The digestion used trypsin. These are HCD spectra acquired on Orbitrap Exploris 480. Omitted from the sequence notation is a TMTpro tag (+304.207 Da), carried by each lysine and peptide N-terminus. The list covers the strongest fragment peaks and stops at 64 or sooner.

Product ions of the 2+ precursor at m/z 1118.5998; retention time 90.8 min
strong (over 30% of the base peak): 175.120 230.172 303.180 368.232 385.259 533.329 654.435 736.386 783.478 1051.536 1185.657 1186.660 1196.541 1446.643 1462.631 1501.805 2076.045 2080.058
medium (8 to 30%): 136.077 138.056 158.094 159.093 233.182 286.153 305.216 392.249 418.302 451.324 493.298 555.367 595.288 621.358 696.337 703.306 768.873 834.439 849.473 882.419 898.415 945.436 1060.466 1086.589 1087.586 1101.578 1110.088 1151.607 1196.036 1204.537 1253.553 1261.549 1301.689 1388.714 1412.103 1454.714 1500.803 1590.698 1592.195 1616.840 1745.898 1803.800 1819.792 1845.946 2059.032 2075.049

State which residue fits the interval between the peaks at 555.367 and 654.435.
The residue mass of valine (V) is 99.068, which matches the gap of 99.068.

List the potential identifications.
STQDLSDVSTDEVGIPLR - near certain, 99%

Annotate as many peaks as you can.
175.120 y1
385.259 y3
555.367 y5
654.435 y6
783.478 y7
1086.589 y10
1185.657 y11
1500.803 y14
392.249 b1
493.298 b2
621.358 b3
736.386 b4
849.473 b5
1051.536 b7
158.094 y1-NH3
368.232 y3-NH3
1110.088 parent-NH3²⁺
305.216 whole tag
1087.586 y10 iso1

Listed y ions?
y1, y3, y5, y6, y7, y10, y11 and y14.

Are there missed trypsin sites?
None were missed.

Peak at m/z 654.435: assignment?
The peak at m/z 654.435 belongs to y6, i.e. the last 6 residues (VGIPLR), charge 1+.